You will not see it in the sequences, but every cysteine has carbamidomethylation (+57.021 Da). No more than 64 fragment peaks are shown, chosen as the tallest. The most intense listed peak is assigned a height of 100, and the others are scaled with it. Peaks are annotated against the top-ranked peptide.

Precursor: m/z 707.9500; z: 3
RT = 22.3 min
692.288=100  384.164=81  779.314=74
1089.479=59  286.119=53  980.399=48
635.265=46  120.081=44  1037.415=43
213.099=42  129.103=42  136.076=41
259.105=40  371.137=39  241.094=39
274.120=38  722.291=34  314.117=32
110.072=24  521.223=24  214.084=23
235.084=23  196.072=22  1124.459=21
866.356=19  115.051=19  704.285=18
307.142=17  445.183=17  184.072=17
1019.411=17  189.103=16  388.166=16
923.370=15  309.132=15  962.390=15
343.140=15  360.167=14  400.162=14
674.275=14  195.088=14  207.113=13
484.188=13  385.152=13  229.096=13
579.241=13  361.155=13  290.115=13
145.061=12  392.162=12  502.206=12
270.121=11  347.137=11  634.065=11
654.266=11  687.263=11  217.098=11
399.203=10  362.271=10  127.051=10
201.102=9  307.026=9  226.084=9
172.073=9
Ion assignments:
213.099 y2 +HG
270.121 y3 +G
384.164 y5 +GG
521.223 y6 +H
635.265 y8 +GG
692.288 y9 +G
779.314 y10 +S
866.356 y11 +S
923.370 y12 +G
980.399 y13 +G
1037.415 y14 +G
1124.459 y15 +S
115.051 b2 +GG
172.073 b3 +G
259.105 b4 +S
195.088 y2-H2O
309.132 y4-H2O
962.390 y13-H2O
1019.411 y14-H2O
654.266 y18-H2O++
241.094 b4-H2O
388.166 b5-H2O
445.183 b6-H2O
502.206 b7-H2O
722.291 b9-H2O
127.051 internal GS-H2O
145.061 internal GS
110.072 imm H
120.081 imm F
136.076 imm Y
Rank 1: GGGSFGGGYGGGSSGGGSSGGGHGGGHG, 0.99
Elemental formula: C83H116N32O35
Backbone bonds with an ion: 15 of 27
From protein: Keratin, type I cytoskeletal 10 (KRT10, P13645)
Residues: 465-492
Organism: Homo sapiens
Observed mass: 2120.828 Da

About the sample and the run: Source species: Homo sapiens. Peptide fragmentation: HCD.